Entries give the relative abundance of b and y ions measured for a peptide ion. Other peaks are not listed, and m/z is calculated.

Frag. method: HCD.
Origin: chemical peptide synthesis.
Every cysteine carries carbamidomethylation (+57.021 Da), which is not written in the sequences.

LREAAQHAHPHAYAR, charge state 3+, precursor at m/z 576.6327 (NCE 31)
175.119 -> 8 "y1"
309.161 -> 11 "y5^2"
357.688 -> 24 "y6^2"
403.717 -> 18 "b7^2"
426.217 -> 13 "y7^2"
439.236 -> 23 "b8^2"
461.736 -> 10 "y8^2"
480.257 -> 12 "y4"
507.765 -> 49 "b9^2"
617.315 -> 6 "y5"
669.368 -> 9 "b6"
714.368 -> 100 "y6"
729.853 -> 12 "y13^2"
777.390 -> 9 "b14^2"
806.427 -> 7 "b7"
851.427 -> 24 "y7"
877.464 -> 39 "b8"
1014.523 -> 13 "b9"

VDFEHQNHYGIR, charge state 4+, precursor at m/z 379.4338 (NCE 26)
175.119 -> 11 "y1"
215.103 -> 5 "b2"
254.648 -> 2 "y4^2"
288.203 -> 2 "y2"
323.177 -> 9 "y5^2"
342.174 -> 14 "y8^3"
345.224 -> 42 "y3"
380.198 -> 5 "y6^2"
385.188 -> 7 "y9^3"
434.211 -> 39 "y10^3"
444.228 -> 7 "y7^2"
472.553 -> 100 "y11^3"
508.288 -> 46 "y4"
512.757 -> 53 "y8^2"
577.279 -> 36 "y9^2"
628.273 -> 1 "b5"
645.347 -> 7 "y5"
650.813 -> 2 "y10^2"
759.390 -> 12 "y6"
887.448 -> 10 "y7"

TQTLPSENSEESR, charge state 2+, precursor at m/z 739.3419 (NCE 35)
175.119 -> 3 "y1"
230.114 -> 34 "b2"
262.151 -> 7 "y2"
331.161 -> 22 "b3"
391.194 -> 3 "y3"
444.245 -> 1 "b4"
517.723 -> 6 "y9^2"
520.236 -> 1 "y4"
574.265 -> 1 "y10^2"
607.268 -> 2 "y5"
721.311 -> 7 "y6"
850.354 -> 3 "y7"
937.386 -> 8 "y8"
1034.438 -> 100 "y9"
1147.523 -> 9 "y10"
1248.570 -> 19 "y11"

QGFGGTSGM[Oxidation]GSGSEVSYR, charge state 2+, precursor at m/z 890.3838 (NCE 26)
175.119 -> 20 "y1"
186.087 -> 11 "b2"
333.156 -> 30 "b3"
338.182 -> 23 "y2"
390.177 -> 8 "b4"
425.214 -> 98 "y3"
447.199 -> 6 "b5"
524.283 -> 32 "y4"
548.246 -> 7 "b6"
573.248 -> 7 "y11^2"
616.764 -> 7 "y12^2"
635.278 -> 7 "b7"
653.325 -> 21 "y5"
667.288 -> 12 "y13^2"
692.300 -> 7 "b8"
695.799 -> 20 "y14^2"
724.310 -> 34 "y15^2"
740.357 -> 15 "y6"
797.379 -> 56 "y7"
797.844 -> 48 "y16^2"
826.354 -> 19 "y17^2"
839.335 -> 6 "b9"
884.411 -> 30 "y8"
896.357 -> 3 "b10"
941.432 -> 100 "y9"
983.389 -> 2 "b11"
1088.468 -> 23 "y10"
1145.489 -> 66 "y11"
1232.521 -> 68 "y12"
1256.485 -> 6 "b14"
1333.569 -> 16 "y13"
1355.553 -> 14 "b15"
1390.590 -> 19 "y14"
1447.612 -> 30 "y15"
1594.680 -> 2 "y16"

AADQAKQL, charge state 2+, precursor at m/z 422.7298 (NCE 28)
132.102 -> 45 "y1"
143.081 -> 100 "b2"
258.108 -> 30 "b3"
260.160 -> 23 "y2"
357.182 -> 8 "b7^2"
386.167 -> 17 "b4"
388.255 -> 32 "y3"
457.204 -> 16 "b5"
459.293 -> 50 "y4"
585.299 -> 10 "b6"
587.351 -> 20 "y5"
702.378 -> 82 "y6"
713.358 -> 32 "b7"
773.415 -> 21 "y7"

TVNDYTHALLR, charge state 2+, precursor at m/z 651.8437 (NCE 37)
175.119 -> 100 "y1"
201.123 -> 71 "b2"
288.203 -> 21 "y2"
305.195 -> 31 "y5^2"
315.166 -> 8 "b3"
355.719 -> 13 "y6^2"
401.287 -> 28 "y3"
430.193 -> 12 "b4"
437.251 -> 24 "y7^2"
472.324 -> 69 "y4"
494.764 -> 10 "y8^2"
551.786 -> 17 "y9^2"
601.320 -> 10 "y10^2"
609.383 -> 82 "y5"
710.431 -> 78 "y6"
873.494 -> 63 "y7"
902.400 -> 1 "b8"
988.521 -> 35 "y8"
1102.564 -> 87 "y9"
1201.632 -> 2 "y10"

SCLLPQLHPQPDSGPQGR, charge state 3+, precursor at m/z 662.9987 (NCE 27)
248.070 -> 19 "b2"
361.154 -> 26 "b3"
407.196 -> 1 "y8^2"
474.238 -> 5 "b4"
475.250 -> 1 "b8^2"
519.752 -> 1 "y10^2"
588.281 -> 2 "y11^2"
601.305 -> 3 "y6"
644.823 -> 2 "y12^2"
708.853 -> 1 "y13^2"
757.379 -> 100 "y14^2"
813.385 -> 4 "y8"
813.921 -> 29 "y15^2"
870.463 -> 31 "y16^2"
941.444 -> 1 "y9"
949.492 -> 1 "b8"
950.478 -> 1 "y17^2"
1038.496 -> 11 "y10"
1175.555 -> 2 "y11"

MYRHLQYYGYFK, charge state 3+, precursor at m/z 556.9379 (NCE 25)
147.113 -> 49 "y1"
294.181 -> 22 "y2"
294.639 -> 13 "b4^2"
339.168 -> 5 "y5^2"
351.181 -> 23 "b5^2"
415.211 -> 100 "b6^2"
420.700 -> 3 "y6^2"
451.212 -> 7 "b3"
457.245 -> 4 "y3"
484.729 -> 5 "y7^2"
496.742 -> 37 "b7^2"
514.266 -> 27 "y4"
541.271 -> 27 "y8^2"
578.274 -> 15 "b8^2"
588.271 -> 59 "b4"
606.785 -> 60 "b9^2"
609.801 -> 4 "y9^2"
677.329 -> 42 "y5"
687.851 -> 29 "y10^2"
688.316 -> 43 "b10^2"
701.355 -> 28 "b5"
761.850 -> 25 "b11^2"
769.383 -> 70 "y11^2"
829.414 -> 13 "b6"
840.393 -> 76 "y6"
968.451 -> 19 "y7"
992.477 -> 3 "b7"
1081.535 -> 4 "y8"
1212.562 -> 5 "b9"
1375.625 -> 8 "b10"

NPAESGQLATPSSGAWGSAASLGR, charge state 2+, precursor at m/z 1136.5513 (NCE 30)
175.119 -> 5 "y1"
212.103 -> 23 "b2"
232.140 -> 9 "y2"
283.140 -> 14 "b3"
345.224 -> 5 "y3"
412.183 -> 23 "b4"
432.257 -> 11 "y4"
499.215 -> 9 "b5"
503.294 -> 7 "y5"
556.236 -> 6 "b6"
574.331 -> 5 "y6"
652.323 -> 2 "y14^2"
661.363 -> 4 "y7"
684.295 -> 18 "b7"
718.384 -> 15 "y8"
797.379 -> 16 "b8"
868.416 -> 11 "b9"
904.464 -> 9 "y9"
969.464 -> 9 "b10"
975.501 -> 3 "y10"
1032.522 -> 8 "y11"
1079.530 -> 5 "y23^2"
1119.554 -> 8 "y12"
1206.586 -> 4 "y13"
1303.639 -> 100 "y14"
1404.687 -> 36 "y15"
1475.724 -> 34 "y16"
1588.808 -> 14 "y17"
1716.866 -> 2 "y18"
1773.888 -> 5 "y19"
1860.920 -> 5 "y20"
1989.962 -> 2 "y21"

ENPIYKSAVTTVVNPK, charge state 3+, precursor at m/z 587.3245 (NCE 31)
147.113 -> 99 "y1"
244.093 -> 58 "b2"
244.166 -> 100 "y2"
358.208 -> 34 "y3"
457.277 -> 63 "y4"
556.345 -> 48 "y5"
572.340 -> 15 "y11^2"
653.872 -> 39 "y12^2"
657.393 -> 74 "y6"
758.441 -> 89 "y7"
758.940 -> 75 "y14^2"
857.509 -> 25 "y8"
1015.578 -> 33 "y10"

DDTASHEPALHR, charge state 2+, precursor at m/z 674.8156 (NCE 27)
175.119 -> 31 "y1"
332.109 -> 18 "b3"
430.230 -> 32 "y7^2"
473.746 -> 45 "y8^2"
490.178 -> 15 "b5"
509.265 -> 30 "y9^2"
559.789 -> 86 "y10^2"
593.352 -> 100 "y5"
617.302 -> 44 "y11^2"
722.394 -> 35 "y6"
756.279 -> 59 "b7"
859.453 -> 18 "y7"
946.485 -> 31 "y8"

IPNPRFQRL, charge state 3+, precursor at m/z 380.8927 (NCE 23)
132.102 -> 1 "y1"
211.144 -> 1 "b2"
288.203 -> 1 "y2"
325.187 -> 1 "b3"
360.219 -> 1 "y5^2"
408.746 -> 6 "y6^2"
416.262 -> 1 "y3"
422.240 -> 1 "b4"
465.767 -> 10 "y7^2"
505.288 -> 1 "b8^2"
514.293 -> 100 "y8^2"
563.330 -> 1 "y4"

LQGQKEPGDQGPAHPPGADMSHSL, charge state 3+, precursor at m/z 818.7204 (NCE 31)
110.071 -> 72 "immonium H"
219.134 -> 5 "y2"
242.150 -> 27 "b2"
299.171 -> 8 "b3"
356.193 -> 13 "y3"
427.230 -> 10 "b4"
443.225 -> 15 "y4"
457.705 -> 4 "y9^2"
506.232 -> 22 "y10^2"
555.325 -> 4 "b5"
574.265 -> 7 "y5"
574.761 -> 3 "y11^2"
618.304 -> 2 "b12^2"
658.806 -> 3 "y13^2"
684.367 -> 28 "b6"
687.317 -> 2 "y14^2"
689.292 -> 4 "y6"
722.352 -> 17 "b14^2"
751.346 -> 3 "y15^2"
760.329 -> 22 "y7"
770.879 -> 2 "b15^2"
817.351 -> 4 "y8"
819.405 -> 100 "b16^2"
837.370 -> 3 "y17^2"
883.434 -> 2 "b18^2"
885.897 -> 34 "y18^2"
914.404 -> 16 "y9"
940.948 -> 9 "b19^2"
950.418 -> 5 "y19^2"
953.469 -> 10 "b9"
1006.468 -> 5 "b20^2"
1011.456 -> 65 "y10"
1014.466 -> 6 "y20^2"
1049.984 -> 18 "b21^2"
1081.527 -> 3 "b10"
1107.006 -> 9 "y22^2"
1138.549 -> 4 "b11"
1148.515 -> 3 "y11"
1219.552 -> 2 "y12"
1306.639 -> 10 "b13"
1373.627 -> 3 "y14"
1443.698 -> 10 "b14"